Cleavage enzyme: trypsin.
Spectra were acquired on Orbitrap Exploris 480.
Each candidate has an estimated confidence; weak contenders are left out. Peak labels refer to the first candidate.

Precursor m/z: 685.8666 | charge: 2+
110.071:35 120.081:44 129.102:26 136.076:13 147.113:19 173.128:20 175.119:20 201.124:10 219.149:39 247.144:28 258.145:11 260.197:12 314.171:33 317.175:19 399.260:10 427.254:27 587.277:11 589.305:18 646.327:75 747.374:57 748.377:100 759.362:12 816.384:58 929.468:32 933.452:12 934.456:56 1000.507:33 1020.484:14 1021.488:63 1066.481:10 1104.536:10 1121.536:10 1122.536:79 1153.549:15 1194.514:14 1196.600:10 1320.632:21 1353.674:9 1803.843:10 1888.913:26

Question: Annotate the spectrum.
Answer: 175.119: y1+ +R, 587.277: y5+, 759.362: y7+ +AT, 816.384: y8+ +G, 929.468: y9+ +L, 1000.507: y10+ +A, 258.145: b3+ +VAS

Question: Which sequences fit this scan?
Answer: VASIALGATPEEGR (very strong)
Probable second peptide in the scan: VFTSWTGGGAAASR (2+), giving 247.144: b2+, 589.305: y7+, 646.327: y8+, 747.374: y9+, 933.452: y10+, 1020.484: y11+, 1121.536: y12+